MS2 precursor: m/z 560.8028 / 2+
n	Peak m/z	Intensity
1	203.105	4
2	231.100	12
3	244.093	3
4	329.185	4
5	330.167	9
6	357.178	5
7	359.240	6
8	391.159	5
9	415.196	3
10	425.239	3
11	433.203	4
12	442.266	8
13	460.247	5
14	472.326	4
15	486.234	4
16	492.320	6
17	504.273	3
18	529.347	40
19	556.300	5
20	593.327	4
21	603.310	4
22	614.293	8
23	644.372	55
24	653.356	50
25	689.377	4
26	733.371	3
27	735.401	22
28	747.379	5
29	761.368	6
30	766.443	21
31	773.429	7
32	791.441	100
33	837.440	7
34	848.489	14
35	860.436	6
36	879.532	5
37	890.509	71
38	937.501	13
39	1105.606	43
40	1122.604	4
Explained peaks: 359.24 -> y3 +IAR, 472.33 -> y4 +L, 529.35 -> y5 +G, 644.37 -> y6 +D, 791.44 -> y7 +F, 890.51 -> y8 +V, 231.10 -> b2 +TE, 330.17 -> b3 +V, 773.43 -> y7-H2O, 203.11 -> a2
Leading candidate: TEVFDGLIAR (confidence 99%)
PTMs: none
Monoisotopic mass: 1119.5924 Da
Error: -1.2 ppm
Intensity explained: 53%
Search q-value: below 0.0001
Observed mass: 1119.591 Da

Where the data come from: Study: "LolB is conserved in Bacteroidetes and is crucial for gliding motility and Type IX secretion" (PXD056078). The sample under study is from Flavobacterium johnsoniae. Enzyme: trypsin. Measurements were performed with timsTOF Pro as the instrument.